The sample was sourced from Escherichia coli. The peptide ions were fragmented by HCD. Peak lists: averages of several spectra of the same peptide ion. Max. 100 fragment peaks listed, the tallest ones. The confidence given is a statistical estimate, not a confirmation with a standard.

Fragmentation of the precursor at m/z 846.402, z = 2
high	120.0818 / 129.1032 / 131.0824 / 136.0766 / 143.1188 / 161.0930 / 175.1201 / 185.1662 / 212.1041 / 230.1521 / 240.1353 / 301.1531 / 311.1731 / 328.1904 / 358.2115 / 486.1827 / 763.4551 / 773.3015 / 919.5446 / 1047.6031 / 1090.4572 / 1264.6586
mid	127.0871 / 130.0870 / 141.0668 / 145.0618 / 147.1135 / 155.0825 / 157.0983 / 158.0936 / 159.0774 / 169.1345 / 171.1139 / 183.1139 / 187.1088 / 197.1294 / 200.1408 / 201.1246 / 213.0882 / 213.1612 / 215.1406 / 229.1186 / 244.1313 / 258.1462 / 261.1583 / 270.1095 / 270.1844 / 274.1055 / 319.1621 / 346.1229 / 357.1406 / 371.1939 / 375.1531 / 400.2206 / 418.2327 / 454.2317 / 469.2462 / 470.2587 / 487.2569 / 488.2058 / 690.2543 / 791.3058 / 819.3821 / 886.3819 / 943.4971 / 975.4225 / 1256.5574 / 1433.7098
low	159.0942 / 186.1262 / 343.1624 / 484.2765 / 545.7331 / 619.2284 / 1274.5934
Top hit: SGETEDATIADLAVGTAA (99%)
PTMs: none
Elemental formula: C69H114N18O31
Monoisotopic mass: 1690.7897 Da
Stretches of unproven order: S1-G2, E5-D6, I9-A10, L12-A13, G15-T16
Marked peaks:
145.0618 → b2
161.0930 → y2
240.1353 → VGT-H2O internal
244.1313 → y3-H2O
258.1462 → VGT internal
274.1055 → b3
301.1531 → y4-H2O
319.1621 → y4
346.1229 → TED internal
357.1406 → b4-H2O
371.1939 → ADLA internal
375.1531 → b4
400.2206 → y5-H2O
418.2327 → y5
486.1827 → b5-H2O
619.2284 → b6
690.2543 → b7
773.3015 → b8-H2O
791.3058 → b8
886.3819 → b9-H2O
975.4225 → b10
1090.4572 → b11
1256.5574 → b13-H2O
1274.5934 → b13